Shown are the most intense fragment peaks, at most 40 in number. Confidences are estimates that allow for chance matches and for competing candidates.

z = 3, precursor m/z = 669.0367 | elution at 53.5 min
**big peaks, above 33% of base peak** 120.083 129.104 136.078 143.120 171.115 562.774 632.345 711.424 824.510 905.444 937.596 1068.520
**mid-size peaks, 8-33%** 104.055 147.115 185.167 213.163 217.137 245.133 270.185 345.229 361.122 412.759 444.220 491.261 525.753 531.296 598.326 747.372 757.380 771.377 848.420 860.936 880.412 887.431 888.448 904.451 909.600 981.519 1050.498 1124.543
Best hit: SGRPISILLYGTDTGELGR - 0.99
Mods: none; Chemical formula: C87H145N25O29; Theoretical neutral mass: 2004.0640 Da; Bonds covered: 9 of 18; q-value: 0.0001; Organism: Leuconostoc gasicomitatum
Peaks accounted for: immonium Y at 136.078; internal-LG-CO at 143.120; internal-LG at 171.115; y3 at 345.229; b8²⁺ at 412.759; y9-H2O²⁺ at 444.220; y10-H2O²⁺ at 525.753; y5 at 531.296; y6 at 632.345; b7 at 711.424; y7 at 747.372; b8 at 824.510; y8 at 848.420; y9-H2O at 887.431; y9 at 905.444; a9 at 909.600; b9 at 937.596; y10-H2O at 1050.498; y10 at 1068.520

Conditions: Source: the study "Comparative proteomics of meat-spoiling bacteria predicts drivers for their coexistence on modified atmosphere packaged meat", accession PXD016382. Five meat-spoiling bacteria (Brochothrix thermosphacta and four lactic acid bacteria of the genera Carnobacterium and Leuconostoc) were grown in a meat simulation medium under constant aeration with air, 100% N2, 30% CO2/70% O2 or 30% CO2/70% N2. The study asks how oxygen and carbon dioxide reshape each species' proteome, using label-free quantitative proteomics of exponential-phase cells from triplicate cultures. Proteolytic enzyme: trypsin. Measured on Q Exactive HF-X (HCD).